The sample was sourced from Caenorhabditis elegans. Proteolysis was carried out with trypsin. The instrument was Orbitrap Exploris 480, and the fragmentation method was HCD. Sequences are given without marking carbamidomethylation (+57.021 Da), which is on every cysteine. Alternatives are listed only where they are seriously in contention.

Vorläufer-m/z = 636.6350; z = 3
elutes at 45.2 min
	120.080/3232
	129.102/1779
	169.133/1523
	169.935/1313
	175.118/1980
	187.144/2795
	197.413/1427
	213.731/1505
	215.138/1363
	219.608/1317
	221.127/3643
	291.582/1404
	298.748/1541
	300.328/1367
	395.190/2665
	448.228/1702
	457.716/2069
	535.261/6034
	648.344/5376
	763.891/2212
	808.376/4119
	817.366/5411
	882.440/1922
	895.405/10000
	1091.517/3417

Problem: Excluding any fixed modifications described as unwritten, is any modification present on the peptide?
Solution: Negative.

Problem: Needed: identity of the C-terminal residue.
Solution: R (arginine).

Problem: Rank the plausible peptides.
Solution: TFSAHCLPVSCLSWSR
Est. probability: 99%

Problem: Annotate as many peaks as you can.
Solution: F immonium 120.080, y1+ 175.118, a2+ 221.127, y3+ 448.228, b8++ 457.716, y4+ 535.261, y5+ 648.344, y6+ 808.376, b7+ 817.366, y7+ 895.405, y9+ 1091.517

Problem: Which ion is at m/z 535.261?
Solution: m/z 535.261 is labelled y4+, which refers to the last 4 residues (SWSR), charge 1+.

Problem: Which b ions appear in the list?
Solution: b7 and b8.

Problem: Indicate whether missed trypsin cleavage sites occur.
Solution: Missed cleavages: none.